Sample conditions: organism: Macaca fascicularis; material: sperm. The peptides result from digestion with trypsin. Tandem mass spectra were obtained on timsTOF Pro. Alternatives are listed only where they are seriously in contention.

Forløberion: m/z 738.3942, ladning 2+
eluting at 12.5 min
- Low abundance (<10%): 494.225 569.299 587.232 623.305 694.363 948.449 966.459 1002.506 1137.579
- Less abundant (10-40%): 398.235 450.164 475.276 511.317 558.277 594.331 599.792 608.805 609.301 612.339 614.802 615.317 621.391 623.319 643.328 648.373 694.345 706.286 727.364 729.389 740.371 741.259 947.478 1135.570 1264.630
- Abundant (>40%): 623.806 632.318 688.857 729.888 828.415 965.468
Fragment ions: 475.28 (y(4)) | 612.34 (y(5) +H) | 727.36 (y(6) +D) | 828.42 (y(7) +T) | 965.47 (y(8) +H) | 1135.57 (y(10) +GI) | 632.32 (y(11)^2 +Q) | 688.86 (y(12)^2 +I) | 398.24 (b(4)) | 511.32 (b(5) +I) | 648.37 (b(6) +H) | 558.28 (b(10)^2) | 608.81 (b(11)^2 +T) | 594.33 (y(5)-18) | 948.45 (y(8)-17) | 623.32 (y(11)-18^2) | 623.81 (y(11)-17^2) | 599.79 (b(11)-18^2) | 729.39 (precursor-18^2) | 729.89 (precursor-18^2 isotope)
Possible sequences:
1. VIQGIHTDHNTLK - firm
Calculated monoisotopic mass: 1474.7892 Da
Precursor error: -10.4 ppm
Matched intensity: 72%
Backbone bonds with an ion: 11 of 12
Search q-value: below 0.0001
Stretches of unproven order: L12-K13